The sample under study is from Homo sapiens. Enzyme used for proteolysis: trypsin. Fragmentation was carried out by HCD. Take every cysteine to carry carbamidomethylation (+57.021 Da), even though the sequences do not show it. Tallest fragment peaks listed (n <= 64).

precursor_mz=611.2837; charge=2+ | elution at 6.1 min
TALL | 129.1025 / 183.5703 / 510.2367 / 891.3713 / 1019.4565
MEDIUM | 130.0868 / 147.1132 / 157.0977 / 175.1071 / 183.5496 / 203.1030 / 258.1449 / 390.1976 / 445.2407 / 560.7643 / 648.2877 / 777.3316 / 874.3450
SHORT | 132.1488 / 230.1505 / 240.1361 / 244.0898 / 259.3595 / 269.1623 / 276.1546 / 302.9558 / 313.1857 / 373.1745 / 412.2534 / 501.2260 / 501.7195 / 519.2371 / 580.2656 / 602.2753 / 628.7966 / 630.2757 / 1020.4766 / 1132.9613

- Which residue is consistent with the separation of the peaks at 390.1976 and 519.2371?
  Difference 129.0395, in line with glutamate (E) (residue mass 129.0426).

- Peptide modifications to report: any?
  No modifications to list.

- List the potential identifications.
  TTKNEEENEK - firm

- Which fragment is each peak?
  129.10 y1-H2O; 130.09 y1-NH3; 147.11 y1; 175.11 a2; 203.10 b2; 230.15 int(TK); 258.14 y2-H2O; 276.15 y2; 313.19 b3-H2O; 373.17 y3-NH3; 390.20 y3; 445.24 b4; 501.23 y4-H2O; 501.72 y8-NH3^2; 510.24 y8^2; 519.24 y4; 560.76 y9^2; 602.28 parent-H2O^2; 630.28 y5-H2O; 648.29 y5; 777.33 y6; 874.35 y7-NH3; 891.37 y7; 1019.46 y8